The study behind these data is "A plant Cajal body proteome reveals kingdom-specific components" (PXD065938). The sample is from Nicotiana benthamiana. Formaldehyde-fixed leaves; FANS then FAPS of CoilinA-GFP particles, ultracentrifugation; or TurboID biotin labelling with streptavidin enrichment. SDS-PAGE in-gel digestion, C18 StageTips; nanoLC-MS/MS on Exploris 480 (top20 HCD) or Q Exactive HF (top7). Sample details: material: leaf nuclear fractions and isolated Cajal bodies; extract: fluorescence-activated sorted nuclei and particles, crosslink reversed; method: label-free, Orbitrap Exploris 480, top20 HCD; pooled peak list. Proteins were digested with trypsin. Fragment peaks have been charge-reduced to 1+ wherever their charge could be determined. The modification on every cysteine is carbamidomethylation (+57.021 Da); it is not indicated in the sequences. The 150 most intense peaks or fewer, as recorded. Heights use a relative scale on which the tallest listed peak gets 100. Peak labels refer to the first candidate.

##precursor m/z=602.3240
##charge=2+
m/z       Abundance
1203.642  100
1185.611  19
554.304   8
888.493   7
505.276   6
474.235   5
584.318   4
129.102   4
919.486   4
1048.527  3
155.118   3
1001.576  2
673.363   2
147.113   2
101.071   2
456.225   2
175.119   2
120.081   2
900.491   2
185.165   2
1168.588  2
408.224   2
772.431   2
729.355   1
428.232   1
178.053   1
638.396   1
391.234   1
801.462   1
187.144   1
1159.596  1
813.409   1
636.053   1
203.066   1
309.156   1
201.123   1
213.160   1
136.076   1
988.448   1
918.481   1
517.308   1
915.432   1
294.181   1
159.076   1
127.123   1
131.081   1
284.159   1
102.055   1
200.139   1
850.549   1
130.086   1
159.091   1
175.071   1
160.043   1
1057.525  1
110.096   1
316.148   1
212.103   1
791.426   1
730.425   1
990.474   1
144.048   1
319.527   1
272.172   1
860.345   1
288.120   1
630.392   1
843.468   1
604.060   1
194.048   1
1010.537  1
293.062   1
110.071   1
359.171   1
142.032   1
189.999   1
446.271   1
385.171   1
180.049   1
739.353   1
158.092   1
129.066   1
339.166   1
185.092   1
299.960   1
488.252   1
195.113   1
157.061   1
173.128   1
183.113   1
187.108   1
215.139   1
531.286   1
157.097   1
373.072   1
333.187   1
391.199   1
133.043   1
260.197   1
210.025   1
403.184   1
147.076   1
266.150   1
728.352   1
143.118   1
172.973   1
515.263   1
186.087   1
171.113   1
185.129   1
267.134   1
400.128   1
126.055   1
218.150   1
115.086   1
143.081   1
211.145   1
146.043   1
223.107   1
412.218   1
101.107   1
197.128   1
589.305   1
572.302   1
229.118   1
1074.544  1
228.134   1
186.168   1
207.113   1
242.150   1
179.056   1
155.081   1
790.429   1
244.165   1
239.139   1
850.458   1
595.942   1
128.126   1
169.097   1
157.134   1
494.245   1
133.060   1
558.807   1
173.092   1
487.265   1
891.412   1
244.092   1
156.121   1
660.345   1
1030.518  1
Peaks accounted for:
y1 147.113
y2 294.181
y3 391.234
y4 505.276
y6 730.425
y7 801.462
y8 888.493
y9 1001.576
y10++ 558.807
b2 203.066
b3 316.148
b4 403.184
b8 813.409
b10 1057.525
y1-H2O 129.102
y1-NH3 130.086
y4-H2O 487.265
y4-NH3 488.252
b4-H2O 385.171
a2 175.071
precursor 1203.642
imm. K 101.107
imm. F 120.081
Peptide: SDISAKPNPFK
ID confidence: good, 90%
Alternative assignments: none
Mods: none
Calculated monoisotopic mass: 1202.6295 Da
Intensity explained: 51%
Bonds covered: 9 of 10
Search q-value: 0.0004
Source protein: Nuclear pore complex protein Nup160a (NbNup160a, W6JPR1)
Residues: 1083-1093